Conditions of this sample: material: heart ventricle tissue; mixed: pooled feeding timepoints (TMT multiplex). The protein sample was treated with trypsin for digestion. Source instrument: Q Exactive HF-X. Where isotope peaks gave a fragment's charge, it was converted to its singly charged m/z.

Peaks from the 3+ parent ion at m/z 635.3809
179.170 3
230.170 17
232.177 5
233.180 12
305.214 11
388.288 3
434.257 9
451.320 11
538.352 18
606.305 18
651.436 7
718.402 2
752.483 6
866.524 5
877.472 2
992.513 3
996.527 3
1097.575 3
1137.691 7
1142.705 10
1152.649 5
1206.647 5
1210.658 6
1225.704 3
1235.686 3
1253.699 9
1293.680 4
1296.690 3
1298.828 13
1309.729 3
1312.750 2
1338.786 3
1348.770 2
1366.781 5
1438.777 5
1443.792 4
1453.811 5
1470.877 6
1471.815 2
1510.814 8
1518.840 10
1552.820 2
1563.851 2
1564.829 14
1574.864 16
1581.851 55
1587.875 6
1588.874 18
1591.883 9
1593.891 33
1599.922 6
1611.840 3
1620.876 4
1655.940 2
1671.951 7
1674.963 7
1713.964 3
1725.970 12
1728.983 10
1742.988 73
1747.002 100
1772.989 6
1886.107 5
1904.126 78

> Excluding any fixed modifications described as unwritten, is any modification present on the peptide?
Yes. To be listed: a TMTpro tag on the N-terminus, a TMTpro tag on K4 and a TMTpro tag on K9.

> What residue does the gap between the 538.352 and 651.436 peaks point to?
The distance between the peaks is 113.084, which fits the residue mass of leucine or isoleucine (L/I), 113.084.

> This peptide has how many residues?
The peptide has 9 residues.

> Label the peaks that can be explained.
intact tag = 305.214 | b1 = 434.257 | y1 = 451.320 | y2 = 538.352 | b3 = 606.305 | y3 = 651.436 | b8-H2O²⁺ = 718.402 | y4 = 752.483 | y5 = 866.524 | b5 = 1152.649 | a6 = 1225.704 | b6-H2O = 1235.686 | b6 = 1253.699 | y6 = 1298.828 | a7 = 1338.786 | b7-H2O = 1348.770 | b7 = 1366.781 | b8 = 1453.811 | y8 = 1470.877 | precursor = 1904.126

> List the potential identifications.
(tmtpro)-EGDK(tmtpro)NTLSK(tmtpro)
Confidence: confident

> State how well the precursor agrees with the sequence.
Taking 635.3805 as the calculated m/z, the error equals +0.7 ppm.

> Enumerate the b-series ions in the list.
b1, b3, b5, b6, b7 and b8.

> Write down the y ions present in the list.
y1, y2, y3, y4, y5, y6 and y8.

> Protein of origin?
Protein S100 (S100A6, A0A9F2NIU9), residues 23 to 31.